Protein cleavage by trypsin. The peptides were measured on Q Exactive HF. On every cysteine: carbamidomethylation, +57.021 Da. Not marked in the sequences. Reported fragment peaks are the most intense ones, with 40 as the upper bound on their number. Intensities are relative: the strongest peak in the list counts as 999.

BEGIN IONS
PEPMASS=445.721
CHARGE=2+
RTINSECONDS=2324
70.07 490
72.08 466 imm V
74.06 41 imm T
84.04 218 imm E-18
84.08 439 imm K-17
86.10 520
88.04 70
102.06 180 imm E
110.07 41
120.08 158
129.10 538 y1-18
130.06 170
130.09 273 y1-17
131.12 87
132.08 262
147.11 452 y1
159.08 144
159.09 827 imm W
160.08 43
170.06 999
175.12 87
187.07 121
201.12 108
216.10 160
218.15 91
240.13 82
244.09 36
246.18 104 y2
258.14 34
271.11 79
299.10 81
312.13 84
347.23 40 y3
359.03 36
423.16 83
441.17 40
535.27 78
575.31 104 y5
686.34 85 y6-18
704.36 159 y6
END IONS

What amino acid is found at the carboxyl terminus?
Lysine (K).

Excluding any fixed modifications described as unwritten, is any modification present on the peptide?
No reportable modification.

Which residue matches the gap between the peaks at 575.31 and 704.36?
The gap equals 129.05 and corresponds to glutamate (E), which has a residue mass of 129.04.

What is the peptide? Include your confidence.
WENNTVK
Match probability: 0.99

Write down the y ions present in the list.
y1, y2, y3, y5 and y6.

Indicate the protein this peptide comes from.
Thioredoxin-like protein Clot (LOC100785157, C6SWX2), residues 105 to 111 (not unique: other genes encoding it, 1).

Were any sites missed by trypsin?
Missed cleavages: none.

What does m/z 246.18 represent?
For m/z 246.18, the assignment is y2: the last 2 residues (VK), charge 1+.